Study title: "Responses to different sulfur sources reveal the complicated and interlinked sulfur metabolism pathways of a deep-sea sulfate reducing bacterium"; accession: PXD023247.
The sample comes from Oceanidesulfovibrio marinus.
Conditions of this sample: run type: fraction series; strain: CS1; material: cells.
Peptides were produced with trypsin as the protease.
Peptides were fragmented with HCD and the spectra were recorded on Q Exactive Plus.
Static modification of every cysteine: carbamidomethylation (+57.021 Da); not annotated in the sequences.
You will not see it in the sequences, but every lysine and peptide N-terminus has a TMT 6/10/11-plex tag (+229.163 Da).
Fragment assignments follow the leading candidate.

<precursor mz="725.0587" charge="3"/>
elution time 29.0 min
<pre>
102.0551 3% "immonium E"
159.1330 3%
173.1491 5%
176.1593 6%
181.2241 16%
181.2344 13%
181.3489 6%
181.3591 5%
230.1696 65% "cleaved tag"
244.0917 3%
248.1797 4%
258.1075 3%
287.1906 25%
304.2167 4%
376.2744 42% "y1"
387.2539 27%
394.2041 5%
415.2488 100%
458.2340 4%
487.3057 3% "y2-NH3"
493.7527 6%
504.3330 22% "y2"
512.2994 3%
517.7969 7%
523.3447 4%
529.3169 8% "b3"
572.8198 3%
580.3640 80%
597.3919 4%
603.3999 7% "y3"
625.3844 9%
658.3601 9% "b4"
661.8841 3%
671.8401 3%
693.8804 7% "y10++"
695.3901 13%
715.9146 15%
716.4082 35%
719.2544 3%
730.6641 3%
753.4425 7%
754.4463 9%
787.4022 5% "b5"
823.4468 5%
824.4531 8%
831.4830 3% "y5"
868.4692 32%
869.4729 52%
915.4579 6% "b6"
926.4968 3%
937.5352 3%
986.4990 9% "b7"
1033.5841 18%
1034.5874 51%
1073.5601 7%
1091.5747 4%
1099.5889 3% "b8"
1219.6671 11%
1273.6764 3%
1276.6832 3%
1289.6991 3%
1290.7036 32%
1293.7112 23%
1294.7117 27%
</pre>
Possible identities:
  DAIEEQALNENNVQK [fairly high]
Formula: C86[13C]8H155N23[15N]2O33; Calculated monoisotopic mass: 2172.1428 Da; Precursor mass error: +5.3 ppm; Bond coverage: 10 of 14; Source protein: Leucine--tRNA ligase (leuS, A0ABX6NDF9); Taxon: Oceanidesulfovibrio marinus; Neutral mass: 2172.154 Da; Order not shown by the fragments: D1-I3, N9-E10
Probable co-eluting peptide: GQPLQDGFK/2 at m/z 724.42, with 415.2488 [b2] | 512.2994 [b3] | 523.3447 [y2] | 580.3640 [y3] | 625.3844 [b4] | 695.3901 [y4] | 753.4425 [b5] | 823.4468 [y5] | 868.4692 [b6] | 1033.5841 [y7]